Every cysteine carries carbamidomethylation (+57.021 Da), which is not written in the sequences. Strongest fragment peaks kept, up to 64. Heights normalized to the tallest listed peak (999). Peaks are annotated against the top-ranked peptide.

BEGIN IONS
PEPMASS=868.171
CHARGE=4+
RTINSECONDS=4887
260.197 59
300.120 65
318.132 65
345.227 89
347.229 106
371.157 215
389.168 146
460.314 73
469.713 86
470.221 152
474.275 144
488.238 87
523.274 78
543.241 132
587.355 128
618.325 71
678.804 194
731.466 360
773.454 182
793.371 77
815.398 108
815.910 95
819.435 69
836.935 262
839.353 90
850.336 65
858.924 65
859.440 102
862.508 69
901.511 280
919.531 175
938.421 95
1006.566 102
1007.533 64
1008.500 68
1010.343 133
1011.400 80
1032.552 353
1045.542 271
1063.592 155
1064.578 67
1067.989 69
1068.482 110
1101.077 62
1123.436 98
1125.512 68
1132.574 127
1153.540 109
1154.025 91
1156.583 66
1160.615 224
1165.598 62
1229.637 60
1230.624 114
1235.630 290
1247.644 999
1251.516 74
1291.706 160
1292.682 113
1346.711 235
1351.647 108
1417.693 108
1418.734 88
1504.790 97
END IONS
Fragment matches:
m/z 347.229: y3 +ISK
m/z 460.314: y4 +L
m/z 731.466: y7 +GTL
m/z 862.508: y8 +M
m/z 919.531: y9 +G
m/z 1006.566: y10 +S
m/z 1063.592: y11 +G
m/z 836.935: y18^2
m/z 488.238: b4
m/z 850.336: b7 +SCD
m/z 1010.343: b8 +C
m/z 1123.436: b9 +L
m/z 1251.516: b10 +Q
m/z 1067.989: b18^2
m/z 901.511: y9-18
m/z 1101.077: y23-18^2
m/z 1165.598: y24-17^2
m/z 470.221: b4-18
m/z 300.120: internal-SE(me)S-18
m/z 318.132: internal-SE(me)S
m/z 1068.482: b18^2 M+1
Leading candidate: KESE(me)SCDCLQGFQLTHSLGGGTGSGMGTLLISK
ID confidence: 0.10
Close rivals: KE(me)SESCDCLQGFQLTHSLGGGTGSGMGTLLISK (0.10); K(me)ESESCDCLQGFQLTHSLGGGTGSGMGTLLISK (0.10); KESESCD(me)CLQGFQLTHSLGGGTGSGMGTLLISK (0.05)
Precursor neutral mass: 3468.655 Da

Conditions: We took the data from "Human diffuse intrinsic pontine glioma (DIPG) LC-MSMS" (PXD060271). The sample analysed here came from Homo sapiens. The peptides result from digestion with trypsin. The mass spectrometer used was Q Exactive HF, with HCD as the fragmentation method.